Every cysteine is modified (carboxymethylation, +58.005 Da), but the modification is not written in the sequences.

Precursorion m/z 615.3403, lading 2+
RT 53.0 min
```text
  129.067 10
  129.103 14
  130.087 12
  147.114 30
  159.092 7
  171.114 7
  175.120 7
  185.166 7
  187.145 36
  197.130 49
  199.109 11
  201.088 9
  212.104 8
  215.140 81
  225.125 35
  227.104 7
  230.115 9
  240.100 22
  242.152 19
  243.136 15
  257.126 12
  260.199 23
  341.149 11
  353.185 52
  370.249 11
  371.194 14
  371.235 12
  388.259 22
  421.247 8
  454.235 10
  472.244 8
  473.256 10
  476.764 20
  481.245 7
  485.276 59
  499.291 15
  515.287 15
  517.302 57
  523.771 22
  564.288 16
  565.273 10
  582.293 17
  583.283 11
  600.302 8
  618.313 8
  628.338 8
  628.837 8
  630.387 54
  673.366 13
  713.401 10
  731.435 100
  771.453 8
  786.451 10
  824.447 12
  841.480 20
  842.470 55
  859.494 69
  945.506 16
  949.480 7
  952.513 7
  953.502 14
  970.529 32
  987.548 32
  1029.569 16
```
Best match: ELQQTLEQLK
Probability correct: 0.99
Elemental formula: C53H92N14O19
Monoisotopic mass: 1228.6663 Da
Precursor error: -0.2 ppm
Bond coverage: 8 of 9
Source protein: Nuclear mitotic apparatus protein 1 (Numa1, E9Q7G0)
Protein's organism: Mus musculus
Observed mass: 1228.666 Da
Peak identities: y1-H2O (129.103), y1-NH3 (130.087), y1 (147.114), internal QT-H2O (212.104), a2 (215.140), b2-H2O (225.125), internal QT (230.115), internal LQ (242.152), b2 (243.136), internal QQ (257.126), y2 (260.199), b3-H2O (353.185), y3-H2O (370.249), b3 (371.194), y3-NH3 (371.235), y3 (388.259), y7-H2O^2+ (421.247), internal QTLE (472.244), b4-H2O (481.245), y8-H2O^2+ (485.276), y4-H2O (499.291), y4 (517.302), b5-H2O (582.293), b5 (600.302), y5 (630.387), y6 (731.435), y7-H2O (841.480), y7-NH3 (842.470), y7 (859.494), y8-NH3 (970.529), y8 (987.548)

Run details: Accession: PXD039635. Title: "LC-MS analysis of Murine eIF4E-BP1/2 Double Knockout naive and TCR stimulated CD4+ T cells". The biological material was derived from Mus musculus. The sample: material: CD4+ T cells. The sample was digested using trypsin. For these measurements the instrument was Orbitrap Fusion.